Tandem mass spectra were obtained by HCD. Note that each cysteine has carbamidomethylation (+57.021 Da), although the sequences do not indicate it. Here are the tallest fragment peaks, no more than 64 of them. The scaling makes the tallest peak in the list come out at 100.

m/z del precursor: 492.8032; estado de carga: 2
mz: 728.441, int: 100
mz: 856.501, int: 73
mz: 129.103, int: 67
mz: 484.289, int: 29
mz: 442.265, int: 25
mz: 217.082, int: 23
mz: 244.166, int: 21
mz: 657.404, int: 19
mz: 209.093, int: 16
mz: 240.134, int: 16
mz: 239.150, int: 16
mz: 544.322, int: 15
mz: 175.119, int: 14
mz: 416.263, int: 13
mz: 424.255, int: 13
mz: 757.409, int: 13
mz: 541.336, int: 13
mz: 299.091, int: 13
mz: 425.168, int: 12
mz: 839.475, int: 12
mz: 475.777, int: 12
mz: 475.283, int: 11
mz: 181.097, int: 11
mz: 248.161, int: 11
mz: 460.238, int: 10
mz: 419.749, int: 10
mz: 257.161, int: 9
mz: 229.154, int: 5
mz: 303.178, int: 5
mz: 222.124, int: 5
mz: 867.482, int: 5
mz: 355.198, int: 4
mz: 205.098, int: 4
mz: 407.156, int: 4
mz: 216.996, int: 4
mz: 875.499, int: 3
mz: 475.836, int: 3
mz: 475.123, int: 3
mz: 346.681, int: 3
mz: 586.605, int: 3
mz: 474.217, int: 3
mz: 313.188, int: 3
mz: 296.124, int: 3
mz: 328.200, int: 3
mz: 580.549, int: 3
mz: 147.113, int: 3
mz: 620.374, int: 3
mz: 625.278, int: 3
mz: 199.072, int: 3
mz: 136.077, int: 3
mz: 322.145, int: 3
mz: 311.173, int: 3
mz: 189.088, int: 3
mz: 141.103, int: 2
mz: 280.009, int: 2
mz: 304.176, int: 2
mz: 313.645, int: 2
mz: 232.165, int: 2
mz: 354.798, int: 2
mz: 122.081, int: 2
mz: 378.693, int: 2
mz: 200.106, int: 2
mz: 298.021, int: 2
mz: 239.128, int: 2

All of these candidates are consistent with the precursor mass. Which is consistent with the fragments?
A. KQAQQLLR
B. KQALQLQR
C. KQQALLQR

B, i.e. KQALQLQR. Matched b and y ions by option: 6 for A, 9 for B and 6 for C.

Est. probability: 99%
Assigned peaks:
y6: 728.44
y7: 856.50
precursor-NH3²⁺: 484.29
y5: 657.40
b2-NH3: 240.13
b2-H2O: 239.15
y4: 544.32
y1: 175.12
y3: 416.26
b4-NH3: 424.26
y7-NH3: 839.48
b2: 257.16
y2: 303.18
internal QAL: 313.19
b3: 328.20
b3-NH3: 311.17